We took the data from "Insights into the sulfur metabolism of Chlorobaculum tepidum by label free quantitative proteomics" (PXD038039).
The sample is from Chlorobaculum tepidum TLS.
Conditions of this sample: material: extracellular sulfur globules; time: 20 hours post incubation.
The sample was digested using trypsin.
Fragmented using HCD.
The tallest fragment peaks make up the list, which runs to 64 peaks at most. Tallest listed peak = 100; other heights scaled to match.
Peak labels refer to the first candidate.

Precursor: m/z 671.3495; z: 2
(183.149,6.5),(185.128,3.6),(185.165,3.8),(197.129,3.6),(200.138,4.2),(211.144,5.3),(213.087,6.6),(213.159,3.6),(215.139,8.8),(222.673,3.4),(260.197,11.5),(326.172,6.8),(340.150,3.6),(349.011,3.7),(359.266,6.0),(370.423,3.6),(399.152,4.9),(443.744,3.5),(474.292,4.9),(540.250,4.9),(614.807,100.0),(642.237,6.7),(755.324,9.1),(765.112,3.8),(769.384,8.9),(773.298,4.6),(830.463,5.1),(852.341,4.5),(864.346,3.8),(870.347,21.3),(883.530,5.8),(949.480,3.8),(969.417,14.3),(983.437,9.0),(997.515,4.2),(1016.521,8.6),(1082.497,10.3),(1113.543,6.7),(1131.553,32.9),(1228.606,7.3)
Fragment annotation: {"260.197": "y2+", "359.266": "y3+", "474.292": "y4+", "830.463": "y7+", "1016.521": "y9+", "1131.553": "y10+", "1228.606": "y11+", "614.807": "y11++", "211.144": "b2+", "326.172": "b3+", "755.324": "b7+", "983.437": "b9+", "1082.497": "b10+", "1113.543": "y10-H2O+", "183.149": "a2+", "185.165": "internal VL-CO", "213.087": "internal PN(+0.98)", "213.159": "internal VL", "399.152": "internal PN(+0.98)GE", "642.237": "internal PN(+0.98)GENE"}
Call: IPN(+0.98)GENELDVLK
Confidence: 99%
Calculated monoisotopic mass: 1340.6824 Da; Mass error: +1.6 ppm; Bonds covered: 8 of 11; Protein: DUF4295 domain-containing protein (CT1041, Q8KDK6); Location: 44-55; Order not shown by the fragments: G4-E5, N6-E7, L11-K12